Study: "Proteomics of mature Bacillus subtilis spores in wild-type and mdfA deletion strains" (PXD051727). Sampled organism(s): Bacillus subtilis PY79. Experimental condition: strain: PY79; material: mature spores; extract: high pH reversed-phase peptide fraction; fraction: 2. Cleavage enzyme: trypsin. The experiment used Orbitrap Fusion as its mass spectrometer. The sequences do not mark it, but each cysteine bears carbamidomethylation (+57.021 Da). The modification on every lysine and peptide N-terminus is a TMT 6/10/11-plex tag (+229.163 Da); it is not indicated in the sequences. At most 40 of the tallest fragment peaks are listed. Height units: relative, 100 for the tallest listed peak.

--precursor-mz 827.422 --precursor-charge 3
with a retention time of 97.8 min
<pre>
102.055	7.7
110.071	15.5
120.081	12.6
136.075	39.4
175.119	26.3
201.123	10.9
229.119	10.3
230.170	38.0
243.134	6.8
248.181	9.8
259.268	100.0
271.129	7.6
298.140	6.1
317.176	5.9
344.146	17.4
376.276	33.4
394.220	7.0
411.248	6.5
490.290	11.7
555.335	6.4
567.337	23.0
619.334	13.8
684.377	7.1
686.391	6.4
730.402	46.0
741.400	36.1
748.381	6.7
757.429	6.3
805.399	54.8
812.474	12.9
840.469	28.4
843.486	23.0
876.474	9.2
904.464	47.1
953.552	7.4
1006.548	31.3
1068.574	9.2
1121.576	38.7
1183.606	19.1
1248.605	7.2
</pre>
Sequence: M(ox)IEEGVLDDINYLYGVHVR, probability 0.90
Formula: C108[13C]4H175N26[15N]O34S
Monoisotopic mass: 2479.2620 Da
Bond coverage: 11 of 18
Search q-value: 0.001
Matched peaks: 102.055 is imm. E, 110.071 is imm. H, 136.075 is imm. Y, 175.119 is y1, 201.123 is internal LD-CO, 229.119 is internal LD, 230.170 is whole tag, 243.134 is internal IE, 344.146 is internal LDD, 394.220 is y3-NH3, 411.248 is y3, 490.290 is b2, 555.335 is b3-CH4SO, 567.337 is y5, 619.334 is b3, 684.377 is b4-CH4SO, 730.402 is y6, 741.400 is b5-CH4SO, 748.381 is b4, 805.399 is b5, 840.469 is b6-CH4SO, 843.486 is y7, 876.474 is a6, 904.464 is b6, 953.552 is b7-CH4SO, 1006.548 is y8, 1068.574 is b8-CH4SO, 1183.606 is b9-CH4SO